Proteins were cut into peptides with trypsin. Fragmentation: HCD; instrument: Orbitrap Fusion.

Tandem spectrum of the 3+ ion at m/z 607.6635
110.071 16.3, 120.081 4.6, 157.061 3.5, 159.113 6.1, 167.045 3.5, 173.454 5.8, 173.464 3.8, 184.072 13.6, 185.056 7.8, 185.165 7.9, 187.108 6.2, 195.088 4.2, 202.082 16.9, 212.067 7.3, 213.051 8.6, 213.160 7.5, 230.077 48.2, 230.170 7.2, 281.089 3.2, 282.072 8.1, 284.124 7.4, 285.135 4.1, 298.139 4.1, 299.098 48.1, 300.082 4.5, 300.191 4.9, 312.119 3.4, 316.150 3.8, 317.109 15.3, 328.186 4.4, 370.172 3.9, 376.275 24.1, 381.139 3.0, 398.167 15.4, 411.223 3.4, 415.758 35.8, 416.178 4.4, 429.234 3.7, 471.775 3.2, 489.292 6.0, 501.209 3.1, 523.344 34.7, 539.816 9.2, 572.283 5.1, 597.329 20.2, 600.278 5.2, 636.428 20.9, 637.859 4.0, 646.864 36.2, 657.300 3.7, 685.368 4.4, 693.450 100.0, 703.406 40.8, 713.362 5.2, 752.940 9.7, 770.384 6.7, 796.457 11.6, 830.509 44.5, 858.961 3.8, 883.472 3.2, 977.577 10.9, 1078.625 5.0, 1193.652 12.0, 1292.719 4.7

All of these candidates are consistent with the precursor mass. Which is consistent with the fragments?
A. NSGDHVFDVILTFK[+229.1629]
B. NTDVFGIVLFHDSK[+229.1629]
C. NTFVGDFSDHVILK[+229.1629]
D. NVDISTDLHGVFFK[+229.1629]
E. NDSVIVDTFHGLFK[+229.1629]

E, peptide NDSVIVDTFHGLFK[+229.1629].

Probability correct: 0.99
Peak annotations: 376.275: y(1)+, 523.344: y(2)+, 636.428: y(3)+, 693.450: y(4)+, 830.509: y(5)+, 415.758: y(5)++, 977.577: y(6)+, 489.292: y(6)++, 1078.625: y(7)+, 539.816: y(7)++, 1193.652: y(8)+, 597.329: y(8)++, 1292.719: y(9)+, 646.864: y(9)++, 703.406: y(10)++, 752.940: y(11)++, 796.457: y(12)++, 230.077: b(2)+, 317.109: b(3)+, 416.178: b(4)+, 637.859: y(9)-H2O++, 212.067: b(2)-H2O+, 213.051: b(2)-NH3+, 299.098: b(3)-H2O+, 300.082: b(3)-NH3+, 398.167: b(4)-H2O+, 202.082: a(2)+, 159.113: internal-SV-CO, 185.165: internal-VI-CO, 187.108: internal-SV, 195.088: internal-HG, 213.160: internal-VI, 285.135: internal-FH, 298.139: internal-VDT-H2O, 300.191: internal-SVI, 316.150: internal-VDT, 328.186: internal-IVD, 429.234: internal-IVDT, 501.209: internal-DTFH, 110.071: Imm-H, 120.081: Imm-F, 230.170: tag ion